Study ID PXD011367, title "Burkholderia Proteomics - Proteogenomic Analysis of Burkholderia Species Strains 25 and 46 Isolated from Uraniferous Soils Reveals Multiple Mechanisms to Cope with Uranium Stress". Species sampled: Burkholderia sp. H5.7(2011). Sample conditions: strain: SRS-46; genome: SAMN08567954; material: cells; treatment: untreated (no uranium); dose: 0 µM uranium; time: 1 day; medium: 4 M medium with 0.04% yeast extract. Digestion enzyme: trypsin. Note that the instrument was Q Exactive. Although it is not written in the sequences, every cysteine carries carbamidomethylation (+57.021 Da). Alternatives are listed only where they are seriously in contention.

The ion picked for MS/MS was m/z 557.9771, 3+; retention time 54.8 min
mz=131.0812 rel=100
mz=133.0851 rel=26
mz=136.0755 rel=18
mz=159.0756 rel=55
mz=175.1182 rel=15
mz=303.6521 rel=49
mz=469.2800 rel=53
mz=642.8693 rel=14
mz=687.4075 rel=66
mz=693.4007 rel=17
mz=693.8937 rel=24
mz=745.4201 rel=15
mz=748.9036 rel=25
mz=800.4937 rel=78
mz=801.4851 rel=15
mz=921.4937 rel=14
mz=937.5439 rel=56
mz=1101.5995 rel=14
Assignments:
131.0812: a2
136.0755: Y immonium
159.0756: b2
175.1182: y1
469.2800: y8^2
642.8693: y11^2
687.4075: y6
693.4007: y12^2
748.9036: y13-NH3^2
800.4937: y7
937.5439: y8
Peptide: SAQTALYHLTQGLLR
Chance of being right: 99%
Modifications: none
Elemental formula: C74H122N22O22
Theoretical neutral mass: 1670.9104 Da
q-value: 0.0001
Protein match: Isoleucine--tRNA ligase (ileS, A0AAW3N1X9)
Residues: 767-781
Order not shown by the fragments: S1-A2, A5-Y7, T10-L14